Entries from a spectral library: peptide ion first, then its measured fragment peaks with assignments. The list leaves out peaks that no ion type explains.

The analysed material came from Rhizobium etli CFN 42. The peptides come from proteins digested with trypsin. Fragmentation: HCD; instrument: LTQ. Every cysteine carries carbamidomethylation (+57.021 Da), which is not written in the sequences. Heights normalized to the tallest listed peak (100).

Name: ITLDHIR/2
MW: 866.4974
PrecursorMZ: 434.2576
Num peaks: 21
110.0720 11 Imm-H
112.0876 4 Imm-R-NH3
157.1091 3 y1-H2O
158.0933 10 y1-NH3
175.1199 100 y1
187.1451 16 a2
197.1293 3 b2-H2O
215.1401 9 b2
223.1562 3 int HI-CO
251.1514 4 int HI
288.2045 4 y2
327.1918 6 y5++
366.1790 2 int LDH
368.7097 3 y6-H2O++
377.7155 8 y6++
425.2638 17 y3
467.2271 2 int TLDH
540.2913 15 y4
653.3760 24 y5
736.4119 3 y6-H2O
754.4236 25 y6
Estimated confidence: confident, 99%

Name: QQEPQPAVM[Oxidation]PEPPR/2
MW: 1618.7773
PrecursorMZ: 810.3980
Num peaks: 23
175.1196 8 y1
226.1198 53 int PQ
239.1152 18 b2-H2O
240.0989 34 b2-NH3
257.1259 22 b2
368.1578 34 b3-H2O
369.1431 16 b3-NH3
369.2259 47 y3
386.1692 28 b3
415.2021 7 int PAVM[Oxidation]
505.2643 27 y9++
593.2714 6 b5-H2O
595.3223 31 y5
609.3085 4 y11-NH3++
617.8194 8 y11++
742.3602 27 y6
801.3928 51 p-H2O++
841.4296 7 y7
945.5179 48 y9-CH4SO
1009.5182 100 y9
1170.6340 65 y11-CH4SO
1234.6310 78 y11
1363.6791 7 y12
Estimated confidence: confident, 99%

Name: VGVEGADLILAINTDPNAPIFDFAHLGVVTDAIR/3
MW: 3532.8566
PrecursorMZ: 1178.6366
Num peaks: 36
120.0816 17 Imm-F
169.0982 11 int AP
175.1200 34 y1
212.1038 9 int PN
229.1195 9 int VE
283.1416 10 int PNA
357.1796 10 int VEGA
359.2417 22 y3
575.3179 10 y5
628.2949 12 b7
674.3855 13 y6
723.3698 10 b8-H2O
741.3799 23 b8
830.4783 39 y8
854.4653 24 b9
885.9853 29 y16++
921.5071 14 y17++
943.5663 22 y9
1018.5388 10 y19-NH3++
1027.0519 100 y19++
1038.5905 11 b11
1080.6250 23 y10
1084.5642 10 y20++
1151.6644 16 b12
1183.6046 15 y22-NH3++
1192.1151 21 y22++
1248.6532 21 y23++
1275.6661 11 y24-NH3++
1284.1814 17 y24++
1298.7314 23 y12
1340.7170 28 y25++
1381.2094 11 b27++
1381.7113 20 b27++ isotope
1413.7512 18 y13
1560.8322 15 y14
1770.9591 31 y16
Estimated confidence: fairly confident, 90%

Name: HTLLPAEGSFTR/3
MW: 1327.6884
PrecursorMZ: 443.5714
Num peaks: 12
110.0720 56 Imm-H
120.0815 67 Imm-F
158.0933 21 y1-NH3
175.1199 100 y1
239.1148 23 b2
276.1681 17 y2
352.1993 20 b3
465.2841 89 b4
567.2913 63 y5
633.3751 15 b6
696.3328 34 y6
767.3715 22 y7
Estimated confidence: confident, 99%

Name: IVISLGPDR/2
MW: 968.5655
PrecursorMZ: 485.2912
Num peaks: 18
158.0931 2 y1-NH3
173.1292 3 int IS-CO
175.1197 17 y1
185.1656 54 a2
201.1241 5 int IS
213.1606 38 b2
326.2451 3 b3
379.2148 4 y7++
387.1999 5 y3
395.2669 6 b4-H2O
413.2770 2 b4
427.1953 3 y4-NH3
444.2218 28 y4
557.3066 17 y5
644.3386 53 y6
739.4169 2 y7-H2O
757.4231 100 y7
856.4921 11 y8
Estimated confidence: confident, 99%

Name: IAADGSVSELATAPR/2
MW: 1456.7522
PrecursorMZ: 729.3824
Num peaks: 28
157.1344 25 a2
175.1197 8 y1
185.1293 47 b2
244.0936 4 int ADG
255.1462 3 y2-NH3
256.1666 8 b3
258.1096 7 int AAD
272.1730 18 y2
315.1324 5 int AADG
331.1265 3 int ADGS
343.2105 14 y3
371.1943 8 b4
444.2586 16 y4
497.2374 5 b6-H2O
515.2957 24 y5
628.3806 23 y6
757.4235 23 y7
826.4445 4 y8-H2O
844.4558 100 y8
943.5250 43 y9
1030.5570 23 y10
1069.5691 3 y11-H2O
1087.5785 51 y11
1184.5929 4 y12-H2O
1202.6060 46 y12
1255.6349 6 y13-H2O
1273.6432 43 y13
1344.6804 16 y14
Estimated confidence: confident, 99%